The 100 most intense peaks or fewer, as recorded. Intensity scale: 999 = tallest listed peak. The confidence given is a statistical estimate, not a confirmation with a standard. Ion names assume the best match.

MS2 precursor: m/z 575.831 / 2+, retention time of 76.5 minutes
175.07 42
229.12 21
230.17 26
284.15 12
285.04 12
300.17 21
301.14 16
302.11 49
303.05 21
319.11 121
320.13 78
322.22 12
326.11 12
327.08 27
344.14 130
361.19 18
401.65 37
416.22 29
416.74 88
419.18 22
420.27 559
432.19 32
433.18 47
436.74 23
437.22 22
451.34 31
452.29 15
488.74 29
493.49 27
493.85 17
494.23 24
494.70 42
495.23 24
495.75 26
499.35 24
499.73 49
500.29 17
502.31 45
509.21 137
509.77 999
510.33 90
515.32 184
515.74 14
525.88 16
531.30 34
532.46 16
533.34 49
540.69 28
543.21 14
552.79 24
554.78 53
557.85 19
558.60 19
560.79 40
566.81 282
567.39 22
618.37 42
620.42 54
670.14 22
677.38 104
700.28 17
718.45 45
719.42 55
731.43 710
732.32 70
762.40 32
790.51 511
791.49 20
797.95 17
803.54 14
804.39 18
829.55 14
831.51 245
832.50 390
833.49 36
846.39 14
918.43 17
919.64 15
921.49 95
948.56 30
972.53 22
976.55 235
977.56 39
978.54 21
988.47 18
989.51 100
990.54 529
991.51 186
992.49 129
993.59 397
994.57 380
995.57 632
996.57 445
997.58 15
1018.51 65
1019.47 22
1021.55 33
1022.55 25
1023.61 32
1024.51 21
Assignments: 175.07 y1 | 361.19 y2 | 531.30 y4 | 618.37 y5 | 731.43 y6 | 420.27 b1 | 533.34 b2 | 620.42 b3 | 677.38 b4 | 790.51 b5 | 976.55 b6 | 344.14 y2-NH3 | 515.32 b2-H2O | 948.56 a6 | 566.81 precursor-H2O++ | 532.46 y4 iso1 | 732.32 y6 iso1 | 791.49 b5 iso1 | 977.56 b6 iso1
Top hit: [+304.2071]-DLSGLWR
Confidence: near certain
Modified residues: a TMTpro tag on the N-terminus
Monoisotopic mass: 1149.6467 Da
Intensity explained: 32%
Backbone bonds with an ion: 6 of 6
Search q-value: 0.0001
From protein: Putative cytochrome P450 hydroxylase (KY5_0913, A0A291Q2F7)
Protein positions: 28-34
Taxon: Streptomyces formicae

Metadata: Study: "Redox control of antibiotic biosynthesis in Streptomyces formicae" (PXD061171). The material is from Streptomyces formicae. The sample: material: whole-cell biomass; medium: SFM agar; time: 5 days growth. The digest was prepared with trypsin. Instrument: Orbitrap Eclipse; fragmentation: CID. Fragments were measured at unit resolution, so match them within 0.5 m/z.